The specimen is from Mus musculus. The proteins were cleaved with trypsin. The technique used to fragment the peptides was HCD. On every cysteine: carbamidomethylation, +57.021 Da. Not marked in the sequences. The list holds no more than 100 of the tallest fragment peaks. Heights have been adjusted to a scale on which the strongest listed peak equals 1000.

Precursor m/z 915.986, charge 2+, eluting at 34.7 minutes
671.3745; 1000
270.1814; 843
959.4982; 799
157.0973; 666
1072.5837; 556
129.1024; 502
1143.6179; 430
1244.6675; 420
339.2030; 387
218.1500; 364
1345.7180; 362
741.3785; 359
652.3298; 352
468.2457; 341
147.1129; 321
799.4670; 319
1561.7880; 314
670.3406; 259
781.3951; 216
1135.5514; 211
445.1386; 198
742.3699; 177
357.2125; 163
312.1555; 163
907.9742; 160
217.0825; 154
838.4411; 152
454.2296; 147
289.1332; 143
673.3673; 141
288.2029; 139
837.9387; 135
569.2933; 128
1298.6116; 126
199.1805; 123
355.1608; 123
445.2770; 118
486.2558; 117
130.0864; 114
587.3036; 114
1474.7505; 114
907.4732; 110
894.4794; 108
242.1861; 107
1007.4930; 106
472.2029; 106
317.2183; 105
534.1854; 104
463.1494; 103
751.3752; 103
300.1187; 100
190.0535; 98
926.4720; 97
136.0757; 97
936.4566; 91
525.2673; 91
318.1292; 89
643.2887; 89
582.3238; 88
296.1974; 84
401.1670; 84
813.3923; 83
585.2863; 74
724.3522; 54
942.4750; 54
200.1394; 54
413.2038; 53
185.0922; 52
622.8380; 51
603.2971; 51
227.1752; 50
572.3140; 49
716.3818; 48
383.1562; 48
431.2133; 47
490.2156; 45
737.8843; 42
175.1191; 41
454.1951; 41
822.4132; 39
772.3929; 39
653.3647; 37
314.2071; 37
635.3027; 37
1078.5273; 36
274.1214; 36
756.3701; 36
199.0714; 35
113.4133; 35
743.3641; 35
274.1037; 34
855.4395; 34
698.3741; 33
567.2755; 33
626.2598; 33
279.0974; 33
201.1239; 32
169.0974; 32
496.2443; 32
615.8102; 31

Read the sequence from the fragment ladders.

The neutral mass calculated from the precursor m/z 915.986 and charge 2+ is 1829.957 Da.

y ladder, read from the C-terminal end, beginning with water plus a proton (19.018):
y1 147.1129: +128.0951 = K
y2 218.1500: +71.0371 = A
y3 317.2183: +99.0683 = V
y4 445.2770: +128.0587 = Q
y6 671.3745: +226.0975 = perhaps E + P (order unknown)
y7 799.4670: +128.0925 = K
y8 959.4982: +160.0312 = C(+57.02)
y9 1072.5837: +113.0855 = L/I
y10 1143.6179: +71.0342 = A
y11 1244.6675: +101.0496 = T
y12 1345.7180: +101.0505 = T
y13 1474.7505: +129.0325 = E
y14 1561.7880: +87.0375 = S
The last y ion falls 269.18 short of MH+, which corresponds to perhaps L/I + R (order unknown)

In the b series, reading runs from the N-terminus and begins at a proton (1.007):
b(n) 157.0973: +156.0900 = perhaps R, or G + V (order unknown)
b(n) 270.1814: +113.0841 = L/I
b(n) 357.2125: +87.0311 = S
b(n) 486.2558: +129.0433 = E
b(n) 587.3036: +101.0478 = T

Combined: <156.0900>LSETTALCK<226.0975>QVAK. These steps give only the mass of each gap. Mass does not tell L from I, so L stands for either.

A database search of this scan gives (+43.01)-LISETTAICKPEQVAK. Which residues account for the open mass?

156.0900 Da is (+43.01)-L, whose residues add up to 156.090.
226.0975 Da is PE, whose residues add up to 226.095.
Calculated mass 1829.956 Da; observed 1829.957 Da.

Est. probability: 0.90
Peak identities:
- 147.1129: y1
- 218.1500: y2
- 317.2183: y3
- 445.2770: y4
- 671.3745: y6
- 799.4670: y7
- 959.4982: y8
- 1072.5837: y9
- 1143.6179: y10
- 572.3140: y10++
- 1244.6675: y11
- 622.8380: y11++
- 1345.7180: y12
- 673.3673: y12++
- 1474.7505: y13
- 737.8843: y13++
- 1561.7880: y14
- 781.3951: y14++
- 837.9387: y15++
- 157.0973: b1
- 270.1814: b2
- 357.2125: b3
- 486.2558: b4
- 587.3036: b5
- 130.0864: y1-NH3
- 200.1394: y2-H2O
- 201.1239: y2-NH3
- 653.3647: y6-H2O
- 942.4750: y8-NH3
- 772.3929: y14-H2O++
- 339.2030: b3-H2O
- 468.2457: b4-H2O
- 569.2933: b5-H2O
- 670.3406: b6-H2O
- 741.3785: b7-H2O
- 129.1024: a1
- 242.1861: a2
- 907.4732: prec-NH3++
- 199.0714: internal-SE-H2O
- 217.0825: internal-SE
- 274.1214: internal-IC
- 289.1332: internal-CK
- 300.1187: internal-SET-H2O
- 318.1292: internal-SET
- 355.1608: internal-PEQ
- 431.2133: internal-ISET
- 454.2296: internal-PEQV
- 525.2673: internal-PEQVA
- 838.4411: y15++ M+1
- 907.9742: prec-NH3++ M+1